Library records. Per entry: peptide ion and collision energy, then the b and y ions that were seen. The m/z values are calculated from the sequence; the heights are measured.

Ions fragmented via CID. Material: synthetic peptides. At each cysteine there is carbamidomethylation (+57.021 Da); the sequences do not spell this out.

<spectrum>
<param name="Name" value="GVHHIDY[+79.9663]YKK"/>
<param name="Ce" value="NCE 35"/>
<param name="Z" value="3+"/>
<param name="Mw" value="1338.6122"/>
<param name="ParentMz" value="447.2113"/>
<x>147.113 157.097 216.111 272.653 275.208 294.156 330.167 341.154 398.667 431.215 438.271 451.681 455.210 523.739 533.213 544.299 592.268 597.261 659.326 681.301 796.328 902.356 909.412 1065.419</x>
<int>60 80 30 70 120 70 210 140 110 270 110 20 100 220 30 50 1000 170 70 130 150 30 100 100</int>
<ann>"y1" "b2" "b4 2+" "b5 2+" "y2" "b3" "b6 2+" "y4 2+" "y5 2+" "b4" "y3" "b7 2+" "y6 2+" "y7 2+" "b8 2+" "b5" "y8 2+" "b9 2+" "b6" "y4" "y5" "b7" "y6" "b8"</ann>
</spectrum>

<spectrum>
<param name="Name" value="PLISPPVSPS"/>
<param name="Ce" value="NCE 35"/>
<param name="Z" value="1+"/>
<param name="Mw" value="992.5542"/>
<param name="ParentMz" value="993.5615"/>
<x>411.260 486.256 508.313 583.309 670.341 704.434 783.425 791.466 888.519 896.509</x>
<int>10 30 30 830 230 250 20 1000 80 20</int>
<ann>"b4" "y5" "b5" "y6" "y7" "b7" "y8" "b8" "b9" "y9"</ann>
</spectrum>

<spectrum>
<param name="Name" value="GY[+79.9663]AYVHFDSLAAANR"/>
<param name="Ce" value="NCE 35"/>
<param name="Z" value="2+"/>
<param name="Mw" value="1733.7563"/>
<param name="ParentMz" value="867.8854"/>
<x>289.162 301.058 360.199 372.096 431.236 502.273 535.159 551.275 600.810 615.357 634.227 682.341 688.290 702.389 717.860 771.286 780.830 817.416 839.375 918.355 964.485 1033.381 1101.544 1120.414 1200.612 1233.498 1304.535 1363.675 1375.572 1446.609 1560.652</x>
<int>20 80 70 180 120 150 130 150 30 80 130 80 10 390 70 300 20 340 100 160 510 280 1000 40 240 40 160 30 110 60 50</int>
<ann>"y2" "b2" "y3" "b3" "y4" "y5" "b4" "y10 2+" "y11 2+" "y6" "b5" "y12 2+" "b12 2+" "y7" "y13 2+" "b6" "b14 2+" "y8" "y14 2+" "b7" "y9" "b8" "y10" "b9" "y11" "b10" "b11" "y12" "b12" "b13" "b14"</ann>
</spectrum>

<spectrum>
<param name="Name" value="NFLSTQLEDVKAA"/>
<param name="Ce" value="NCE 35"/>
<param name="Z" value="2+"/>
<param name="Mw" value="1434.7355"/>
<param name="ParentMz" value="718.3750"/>
<x>262.119 289.187 316.666 375.203 388.255 462.235 503.282 563.282 587.819 632.325 638.333 661.354 673.851 691.341 745.409 804.425 873.468 933.468 974.515 1048.495 1061.547 1147.563 1174.631 1275.658</x>
<int>120 410 30 270 100 70 170 20 80 200 260 40 1000 130 150 120 80 140 180 130 450 940 310 140</int>
<ann>"b2" "y3" "y6 2+" "b3" "y4" "b4" "y5" "b5" "y11 2+" "y6" "b11 2+" "y12 2+" "b12 2+" "b6" "y7" "b7" "y8" "b8" "y9" "b9" "y10" "b10" "y11" "b11"</ann>
</spectrum>

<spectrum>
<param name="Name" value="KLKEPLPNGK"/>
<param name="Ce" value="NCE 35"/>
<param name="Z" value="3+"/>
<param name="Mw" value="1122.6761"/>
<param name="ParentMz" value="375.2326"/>
<x>147.113 204.134 208.119 242.186 250.166 298.692 313.187 318.177 355.234 370.281 403.760 415.230 441.756 460.782 489.293 498.298 499.324 596.377 625.367 709.461</x>
<int>48 16 129 81 48 32 145 32 807 65 16 1000 65 48 65 258 177 16 65 32</int>
<ann>"y1" "y2" "y4 2+" "b2" "b4 2+" "b5 2+" "y6 2+" "y3" "b6 2+" "b3" "b7 2+" "y4" "y8 2+" "b8 2+" "b9 2+" "y9 2+" "b4" "b5" "y6" "b6"</ann>
</spectrum>

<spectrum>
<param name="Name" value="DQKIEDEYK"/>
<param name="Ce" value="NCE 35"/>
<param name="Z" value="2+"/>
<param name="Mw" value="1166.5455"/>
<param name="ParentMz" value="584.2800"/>
<x>244.093 310.176 372.188 439.219 462.737 485.272 526.767 554.246 614.314 683.288 729.341 796.372 858.384 924.467 1021.447</x>
<int>136 333 61 455 242 182 1000 288 136 424 561 636 227 394 91</int>
<ann>"b2" "y2" "b3" "y3" "y7 2+" "b4" "y8 2+" "y4" "b5" "y5" "b6" "y6" "b7" "y7" "b8"</ann>
</spectrum>